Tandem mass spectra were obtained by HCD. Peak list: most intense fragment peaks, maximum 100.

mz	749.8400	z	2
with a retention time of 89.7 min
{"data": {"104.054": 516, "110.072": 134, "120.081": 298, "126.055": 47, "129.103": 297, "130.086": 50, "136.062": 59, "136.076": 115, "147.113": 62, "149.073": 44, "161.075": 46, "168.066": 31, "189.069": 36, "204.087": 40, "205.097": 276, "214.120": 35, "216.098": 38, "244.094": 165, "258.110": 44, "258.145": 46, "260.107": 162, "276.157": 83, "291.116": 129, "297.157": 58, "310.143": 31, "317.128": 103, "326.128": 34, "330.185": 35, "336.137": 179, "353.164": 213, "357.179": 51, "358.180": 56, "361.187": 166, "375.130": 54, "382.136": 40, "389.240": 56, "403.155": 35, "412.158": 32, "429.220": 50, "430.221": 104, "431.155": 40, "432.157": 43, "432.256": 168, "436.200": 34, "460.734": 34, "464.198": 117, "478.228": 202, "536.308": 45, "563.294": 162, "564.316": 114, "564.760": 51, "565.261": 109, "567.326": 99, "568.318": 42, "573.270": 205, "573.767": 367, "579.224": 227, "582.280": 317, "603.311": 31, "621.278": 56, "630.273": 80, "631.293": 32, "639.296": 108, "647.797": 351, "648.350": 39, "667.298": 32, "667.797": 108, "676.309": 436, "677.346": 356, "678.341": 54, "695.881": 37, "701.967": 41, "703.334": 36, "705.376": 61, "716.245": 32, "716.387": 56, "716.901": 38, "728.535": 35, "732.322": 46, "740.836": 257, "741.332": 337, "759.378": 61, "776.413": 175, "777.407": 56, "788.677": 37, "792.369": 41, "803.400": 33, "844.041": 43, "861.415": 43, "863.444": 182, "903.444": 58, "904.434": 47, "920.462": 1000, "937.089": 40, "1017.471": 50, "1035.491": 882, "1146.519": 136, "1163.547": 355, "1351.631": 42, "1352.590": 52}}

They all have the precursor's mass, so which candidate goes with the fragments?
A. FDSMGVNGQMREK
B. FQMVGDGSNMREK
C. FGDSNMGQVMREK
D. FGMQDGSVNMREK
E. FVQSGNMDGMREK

D, peptide FGMQDGSVNMREK.

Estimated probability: 0.90
Peak assignments:
104.054: M immonium
120.081: F immonium
129.103: y1-H2O
130.086: y1-NH3
147.113: y1
161.075: GM-CO internal
189.069: GM internal
205.097: b2
214.120: VN internal
216.098: QD-CO internal
244.094: QD internal
258.145: y2-H2O
260.107: MQ internal
276.157: y2
317.128: GMQ internal
336.137: b3
432.157: GMQD internal
432.256: y3
436.200: a4
460.734: y8++
464.198: b4
563.294: y4
573.270: y10-H2O++
573.767: y10-NH3++
579.224: b5
582.280: y10++
639.296: y11-NH3++
647.797: y11++
667.298: y12-H2O++
667.797: b12-H2O++
676.309: y12++
677.346: y5
740.836: precursor-H2O++
741.332: precursor-NH3++
759.378: y6-NH3
776.413: y6
863.444: y7
903.444: y8-NH3
920.462: y8
1017.471: y9-H2O
1035.491: y9
1146.519: y10-NH3
1163.547: y10
1351.631: y12
1352.590: b12